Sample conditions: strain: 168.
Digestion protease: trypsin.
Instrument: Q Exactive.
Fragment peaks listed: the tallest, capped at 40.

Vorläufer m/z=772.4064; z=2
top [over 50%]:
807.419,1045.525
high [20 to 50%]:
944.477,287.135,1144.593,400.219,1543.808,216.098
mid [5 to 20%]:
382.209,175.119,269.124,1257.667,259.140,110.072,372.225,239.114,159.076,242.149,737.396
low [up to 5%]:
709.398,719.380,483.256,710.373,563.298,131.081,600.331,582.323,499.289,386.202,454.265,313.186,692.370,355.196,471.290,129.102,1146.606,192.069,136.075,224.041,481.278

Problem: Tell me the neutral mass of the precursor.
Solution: Taking the proton mass 1.00728 off the m/z and then multiplying by 2 gives 1542.798 Da.

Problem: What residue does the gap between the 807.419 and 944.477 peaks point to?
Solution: The two peaks differ by 137.058; this matches histidine (H), residue mass 137.059.

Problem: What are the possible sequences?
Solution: SAGALVTHPFGSIMR
How sure: confident

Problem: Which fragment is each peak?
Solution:
y7 807.419
y9 1045.525
y8 944.477
b4 287.135
y10 1144.593
b5 400.219
p 1543.808
b3 216.098
b5-H2O 382.209
y1 175.119
b4-H2O 269.124
y11 1257.667
a4 259.140
Imm-H 110.072
a5 372.225
internal-TH 239.114
b2 159.076
internal-GAL 242.149
b8 737.396
a8 709.398
b8-H2O 719.380
y6 710.373
y5 563.298
a2 131.081
b7 600.331
b7-H2O 582.323
b6 499.289
internal-AGAL 313.186
a6 471.290
b6-H2O 481.278

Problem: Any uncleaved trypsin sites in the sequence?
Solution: Missed sites: 0.

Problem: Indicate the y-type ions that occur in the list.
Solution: y1, y5, y6, y7, y8, y9, y10 and y11.

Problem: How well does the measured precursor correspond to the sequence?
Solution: Calculation gives m/z 772.4061, hence an error of +0.4 ppm.

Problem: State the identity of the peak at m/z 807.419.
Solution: The m/z 807.419 peak is y7, meaning the last 7 residues (PFGSIMR), charge 1+.